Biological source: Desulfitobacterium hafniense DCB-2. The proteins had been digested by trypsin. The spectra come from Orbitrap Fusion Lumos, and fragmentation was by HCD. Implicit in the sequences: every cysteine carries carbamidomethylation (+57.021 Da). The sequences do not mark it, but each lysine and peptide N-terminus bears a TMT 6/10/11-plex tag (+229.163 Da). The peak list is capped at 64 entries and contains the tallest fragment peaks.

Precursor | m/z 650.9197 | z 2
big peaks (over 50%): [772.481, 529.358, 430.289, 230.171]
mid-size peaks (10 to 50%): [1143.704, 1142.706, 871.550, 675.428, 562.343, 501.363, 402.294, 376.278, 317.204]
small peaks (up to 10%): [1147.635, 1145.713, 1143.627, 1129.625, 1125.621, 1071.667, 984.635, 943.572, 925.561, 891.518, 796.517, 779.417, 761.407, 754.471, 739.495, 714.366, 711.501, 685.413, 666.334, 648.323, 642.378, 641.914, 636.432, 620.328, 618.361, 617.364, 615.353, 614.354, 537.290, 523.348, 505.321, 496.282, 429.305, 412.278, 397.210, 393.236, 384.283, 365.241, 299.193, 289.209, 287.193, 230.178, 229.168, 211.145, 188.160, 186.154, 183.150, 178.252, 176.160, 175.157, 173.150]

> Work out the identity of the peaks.
772.481 [y5]; 430.289 [b2]; 230.171 [tag ion]; 529.358 [b3]; 317.204 [b1]; 562.343 [y3]; 402.294 [a2]; 376.278 [y1]; 501.363 [a3]; 871.550 [y6]; 675.428 [y4]; 289.209 [a1]; 412.278 [b2-18]; 505.321 [y2]; 754.471 [y5-18]; 739.495 [b5]; 984.635 [y7]; 183.150 [internal PL-28]; 397.210 [internal PLGE]; 925.561 [b7]; 211.145 [internal PL]; 796.517 [b6]; 711.501 [a5]; 641.914 [prec-18(2+)]

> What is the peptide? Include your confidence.
SLVPLGEK
ID confidence: near certain